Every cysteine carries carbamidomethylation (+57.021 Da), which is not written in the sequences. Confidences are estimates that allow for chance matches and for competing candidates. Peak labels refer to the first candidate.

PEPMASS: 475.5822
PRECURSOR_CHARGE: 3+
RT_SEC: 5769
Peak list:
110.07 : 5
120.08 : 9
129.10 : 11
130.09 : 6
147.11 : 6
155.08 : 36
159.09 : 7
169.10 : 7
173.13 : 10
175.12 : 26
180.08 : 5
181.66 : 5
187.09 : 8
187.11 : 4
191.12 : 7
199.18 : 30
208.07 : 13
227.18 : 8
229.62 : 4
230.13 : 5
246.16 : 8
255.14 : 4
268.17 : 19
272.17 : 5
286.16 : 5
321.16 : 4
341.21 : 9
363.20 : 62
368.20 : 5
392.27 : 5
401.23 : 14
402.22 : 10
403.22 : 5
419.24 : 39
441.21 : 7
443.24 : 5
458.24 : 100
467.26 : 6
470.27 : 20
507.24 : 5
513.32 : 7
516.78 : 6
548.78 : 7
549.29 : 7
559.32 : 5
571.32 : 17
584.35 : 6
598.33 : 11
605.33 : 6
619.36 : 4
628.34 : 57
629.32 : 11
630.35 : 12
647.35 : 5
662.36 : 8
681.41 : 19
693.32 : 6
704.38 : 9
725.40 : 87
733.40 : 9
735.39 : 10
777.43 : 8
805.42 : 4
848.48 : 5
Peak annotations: 175.12 y1+ +R, 272.17 y2+ +P, 470.27 y4+ +PT, 598.33 y5+ +Q, 735.39 y6+ +H, 368.20 y6++, 848.48 y7+ +L, 548.78 y9++ +TM(+15.99), 255.14 y2-NH3+, 516.78 y9-CH4SO++, 110.07 immonium H, 549.29 y9++ 13C
Sequence: GASLTM(+15.99)LHQPTPR
Assignment confidence: 0.90
Chemical formula: C60H101N19O19S
Precursor error: +0.4 ppm
Cleavages seen: 7 of 12
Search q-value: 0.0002
Protein: Putative ligase Rv1013 (pks16, O05598)
Residues: 78-90
Taxon: Mycobacterium tuberculosis
Neutral mass: 1423.725 Da
Probably co-isolated: LLPGLPADR (2+, m/z 476.29): 227.18 b2+, 458.24 y4+, 571.32 y5+, 628.34 y6+, 725.40 y7+

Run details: organism=Mycobacterium tuberculosis H37Rv. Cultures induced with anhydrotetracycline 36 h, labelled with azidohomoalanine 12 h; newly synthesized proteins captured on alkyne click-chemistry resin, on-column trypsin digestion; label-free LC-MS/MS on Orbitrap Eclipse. Enzymatic digestion was performed using trypsin. The instrument used was Orbitrap Eclipse.